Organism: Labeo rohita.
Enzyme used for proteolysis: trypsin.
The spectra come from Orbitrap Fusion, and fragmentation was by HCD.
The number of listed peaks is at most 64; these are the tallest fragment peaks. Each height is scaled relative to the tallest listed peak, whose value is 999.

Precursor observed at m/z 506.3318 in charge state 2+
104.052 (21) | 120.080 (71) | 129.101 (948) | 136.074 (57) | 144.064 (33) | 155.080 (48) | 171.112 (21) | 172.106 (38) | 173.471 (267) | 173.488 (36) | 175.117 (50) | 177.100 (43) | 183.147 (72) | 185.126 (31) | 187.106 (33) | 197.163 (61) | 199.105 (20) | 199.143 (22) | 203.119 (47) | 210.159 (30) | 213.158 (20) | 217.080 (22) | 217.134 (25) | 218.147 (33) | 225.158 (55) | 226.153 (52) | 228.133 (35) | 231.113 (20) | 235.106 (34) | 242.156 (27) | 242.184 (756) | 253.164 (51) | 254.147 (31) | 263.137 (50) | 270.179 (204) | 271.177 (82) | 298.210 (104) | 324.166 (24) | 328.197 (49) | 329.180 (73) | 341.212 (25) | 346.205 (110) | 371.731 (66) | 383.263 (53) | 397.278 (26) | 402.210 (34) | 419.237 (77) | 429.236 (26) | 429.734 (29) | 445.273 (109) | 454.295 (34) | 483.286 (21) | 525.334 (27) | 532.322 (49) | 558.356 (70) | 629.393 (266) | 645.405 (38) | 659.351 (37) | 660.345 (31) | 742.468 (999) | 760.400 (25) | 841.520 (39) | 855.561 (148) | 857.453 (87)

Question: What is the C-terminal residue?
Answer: Lysine, written K.

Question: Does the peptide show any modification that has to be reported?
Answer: Yes, list carbamidomethylation on the N-terminus.

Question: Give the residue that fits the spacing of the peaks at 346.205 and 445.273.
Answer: It works out to 99.068, which fits valine (V) (residue mass 99.068).

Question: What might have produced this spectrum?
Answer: [Carbamidomethyl]-VLLALVQAK (strong)

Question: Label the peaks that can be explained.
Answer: y7 = 742.468 | a1 = 129.101 | a2 = 242.184 | y6 = 629.393 | b2 = 270.179 | y8 = 855.561 | y3 = 346.205 | y4 = 445.273 | int(LLA) = 298.210 | y3-NH3 = 329.180 | y5 = 558.356 | b3 = 383.263 | y3-H2O = 328.197 | int(VQ) = 228.133 | b4 = 454.295 | y2 = 218.147 | int(LA) = 185.126 | int(LALV) = 397.278 | int(LVQ) = 341.212 | int(LV) = 213.158

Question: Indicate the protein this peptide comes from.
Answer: Annexin (ROHU_034122, A0A498L6W7), residues 169 to 177.

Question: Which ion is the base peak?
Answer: Identity of m/z 742.468: y7 - the last 7 residues (LALVQAK), charge 1+.